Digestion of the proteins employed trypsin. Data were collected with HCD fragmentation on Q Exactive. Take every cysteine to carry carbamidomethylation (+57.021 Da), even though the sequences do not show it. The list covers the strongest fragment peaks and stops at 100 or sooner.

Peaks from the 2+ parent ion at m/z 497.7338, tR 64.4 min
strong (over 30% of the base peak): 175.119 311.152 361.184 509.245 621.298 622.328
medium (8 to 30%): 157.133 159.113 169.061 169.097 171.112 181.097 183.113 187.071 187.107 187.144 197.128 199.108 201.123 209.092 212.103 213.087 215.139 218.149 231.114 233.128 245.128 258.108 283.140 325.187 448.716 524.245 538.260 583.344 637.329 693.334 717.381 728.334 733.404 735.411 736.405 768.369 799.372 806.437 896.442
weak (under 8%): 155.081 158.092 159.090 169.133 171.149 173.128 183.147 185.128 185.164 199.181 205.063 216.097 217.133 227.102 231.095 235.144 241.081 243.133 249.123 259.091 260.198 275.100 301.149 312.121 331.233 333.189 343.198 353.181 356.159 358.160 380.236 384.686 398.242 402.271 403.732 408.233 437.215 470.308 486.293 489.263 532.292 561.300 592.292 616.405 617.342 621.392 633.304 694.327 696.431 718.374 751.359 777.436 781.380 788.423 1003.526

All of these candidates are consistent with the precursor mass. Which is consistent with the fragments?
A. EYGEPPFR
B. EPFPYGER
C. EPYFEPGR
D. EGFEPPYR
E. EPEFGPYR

Select B (EPFPYGER).

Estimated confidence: 0.98
Annotated peaks: 158.092 = y1-NH3, 175.119 = y1, 199.108 = a2, 209.092 = b2-H2O, 227.102 = b2, 311.152 = y5²⁺, 356.159 = b3-H2O, 361.184 = y3, 384.686 = y6²⁺, 524.245 = y4, 621.298 = y5, 768.369 = y6